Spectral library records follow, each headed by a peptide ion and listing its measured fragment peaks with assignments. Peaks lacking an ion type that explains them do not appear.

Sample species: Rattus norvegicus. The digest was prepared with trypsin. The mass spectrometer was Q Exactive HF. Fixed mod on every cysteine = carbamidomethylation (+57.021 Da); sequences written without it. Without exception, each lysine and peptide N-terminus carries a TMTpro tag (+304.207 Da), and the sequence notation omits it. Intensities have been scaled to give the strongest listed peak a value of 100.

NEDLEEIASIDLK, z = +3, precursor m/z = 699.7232
159.076	2	internal-AS
173.128	5	internal-SI-CO
185.128	1	internal-IA
201.123	4	internal-SI
215.139	2	internal-LE-CO
229.118	2	internal-DL
241.082	3	internal-EE-H2O
243.134	5	internal-LE
259.092	9	internal-EE
305.214	3	tag ion
316.150	3	internal-SID
372.177	1	internal-LEE
387.188	2	internal-ASID
419.257	3	b1
451.320	36	y1
548.300	5	b2
564.404	25	y2
661.419	3	y3-H2O
663.327	50	b3
679.431	45	y3
748.415	2	a4
758.398	1	b4-H2O
776.411	48	b4
792.515	9	y4
861.535	2	y5-H2O
877.457	3	a5
879.547	16	y5
887.443	2	b5-H2O
905.453	52	b5
932.575	2	y6-H2O
950.584	9	y6
1006.501	6	a6
1016.483	4	b6-H2O
1034.496	100	b6
1119.584	1	a7
1147.580	10	b7
1218.616	4	b8
1287.639	12	b9-H2O
1305.650	1	b9
Reliability: 99%

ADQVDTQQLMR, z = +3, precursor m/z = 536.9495
158.092	8	y1-NH3
175.119	46	y1
199.071	5	internal-DT-H2O
217.082	5	internal-DT
230.114	6	internal-TQ
289.133	6	y2-NH3
305.214	17	tag ion
306.159	14	y2
348.256	5	a1
376.251	24	b1
419.243	19	y3
437.214	8	y7-H2O 2+
491.278	75	b2
530.275	6	y4-NH3
547.302	31	y4
591.342	18	a3
619.337	100	b3
658.334	14	y5-NH3
675.360	23	y5
701.381	4	b4-NH3
718.405	11	b4
759.380	4	y6-NH3
776.408	48	y6
833.432	14	b5
873.421	24	y7-H2O
891.435	73	y7
990.505	8	y8
1608.832	21	precursor
Reliability: 99%